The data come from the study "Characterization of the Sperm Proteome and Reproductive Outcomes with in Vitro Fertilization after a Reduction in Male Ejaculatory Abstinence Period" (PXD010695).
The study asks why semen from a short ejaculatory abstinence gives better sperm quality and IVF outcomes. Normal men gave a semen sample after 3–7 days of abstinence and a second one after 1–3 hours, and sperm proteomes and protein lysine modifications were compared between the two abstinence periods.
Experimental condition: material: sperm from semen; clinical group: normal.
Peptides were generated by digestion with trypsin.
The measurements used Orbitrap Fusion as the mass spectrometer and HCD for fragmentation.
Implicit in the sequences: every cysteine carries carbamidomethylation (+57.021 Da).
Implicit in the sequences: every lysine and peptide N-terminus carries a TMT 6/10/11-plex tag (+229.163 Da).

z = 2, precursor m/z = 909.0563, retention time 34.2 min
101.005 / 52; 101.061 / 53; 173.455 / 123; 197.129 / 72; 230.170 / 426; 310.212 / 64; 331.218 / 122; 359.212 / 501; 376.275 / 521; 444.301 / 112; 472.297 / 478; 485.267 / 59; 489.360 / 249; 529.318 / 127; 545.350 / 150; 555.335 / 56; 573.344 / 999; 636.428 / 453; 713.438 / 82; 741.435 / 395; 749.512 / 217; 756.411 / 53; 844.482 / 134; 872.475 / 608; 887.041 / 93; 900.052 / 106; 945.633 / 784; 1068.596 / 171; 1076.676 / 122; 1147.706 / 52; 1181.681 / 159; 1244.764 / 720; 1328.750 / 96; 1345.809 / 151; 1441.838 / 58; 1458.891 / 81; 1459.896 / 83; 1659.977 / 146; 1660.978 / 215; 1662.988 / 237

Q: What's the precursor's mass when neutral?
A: By the relation M = (m/z − 1.00728) × 2, M is 1816.098 Da.

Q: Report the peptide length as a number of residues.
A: Peptide length = 12 residues.

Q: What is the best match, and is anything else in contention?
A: ELTPAMPVIFIK
ID confidence: 99%

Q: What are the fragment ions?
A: 197.13 -> internal-PV | 230.17 -> whole tag | 310.21 -> internal-PVI | 331.22 -> a1 | 359.21 -> b1 | 376.28 -> y1 | 444.30 -> a2 | 472.30 -> b2 | 489.36 -> y2 | 545.35 -> a3 | 555.34 -> b3-H2O | 573.34 -> b3 | 636.43 -> y3 | 713.44 -> a5 | 741.44 -> b5 | 749.51 -> y4 | 844.48 -> a6 | 872.48 -> b6 | 900.05 -> p-H2O++ | 945.63 -> y6 | 1068.60 -> b8 | 1076.68 -> y7 | 1147.71 -> y8 | 1181.68 -> b9 | 1244.76 -> y9 | 1328.75 -> b10 | 1345.81 -> y10 | 1441.84 -> b11 | 1458.89 -> y11 | 1459.90 -> y11 M+1

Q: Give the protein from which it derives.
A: Dynein axonemal heavy chain 17 (DNAH17, Q9UFH2), residues 4398 to 4409.

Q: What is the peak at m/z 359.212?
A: The annotation at m/z 359.212 is b1, which stands for the first residue (E), charge 1+.